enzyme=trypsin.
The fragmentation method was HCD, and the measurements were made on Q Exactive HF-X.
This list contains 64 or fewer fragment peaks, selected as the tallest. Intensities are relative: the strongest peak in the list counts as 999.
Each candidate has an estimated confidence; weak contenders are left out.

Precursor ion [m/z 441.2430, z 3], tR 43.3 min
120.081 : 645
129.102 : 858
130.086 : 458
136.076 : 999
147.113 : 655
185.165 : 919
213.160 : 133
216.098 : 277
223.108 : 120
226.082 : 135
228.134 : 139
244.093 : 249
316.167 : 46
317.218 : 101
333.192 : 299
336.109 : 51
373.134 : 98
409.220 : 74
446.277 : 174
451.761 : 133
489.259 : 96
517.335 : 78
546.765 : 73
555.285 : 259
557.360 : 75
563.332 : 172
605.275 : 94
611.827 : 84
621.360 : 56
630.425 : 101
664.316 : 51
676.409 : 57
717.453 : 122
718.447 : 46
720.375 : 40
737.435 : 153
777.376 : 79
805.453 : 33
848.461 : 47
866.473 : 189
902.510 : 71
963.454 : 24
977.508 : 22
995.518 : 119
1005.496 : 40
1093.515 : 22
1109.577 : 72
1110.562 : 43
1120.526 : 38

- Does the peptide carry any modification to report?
  No modifications to list.

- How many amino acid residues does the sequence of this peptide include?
  The peptide is 10 residues long.

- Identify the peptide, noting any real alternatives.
  VINEEYKIWK
Reliability: secure, 99%
Not ruled out: none

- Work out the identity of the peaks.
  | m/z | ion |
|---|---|
| 129.102 | y1-H2O+ |
| 130.086 | y1-NH3+ |
| 136.076 | Y immonium |
| 147.113 | y1+ |
| 185.165 | a2+ |
| 213.160 | b2+ |
| 216.098 | internal NE-CO |
| 226.082 | internal NE-H2O |
| 228.134 | internal IN |
| 244.093 | internal NE |
| 316.167 | y2-NH3+ |
| 333.192 | y2+ |
| 373.134 | internal NEE |
| 446.277 | y3+ |
| 489.259 | y7-H2O++ |
| 555.285 | y8++ |
| 611.827 | y9++ |
| 737.435 | y5+ |
| 848.461 | y6-H2O+ |
| 866.473 | y6+ |
| 977.508 | y7-H2O+ |
| 995.518 | y7+ |

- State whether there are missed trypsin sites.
  It contains 1, located after K7.

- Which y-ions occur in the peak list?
  y1, y2, y3, y5, y6, y7, y8 and y9.

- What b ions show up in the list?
  b2.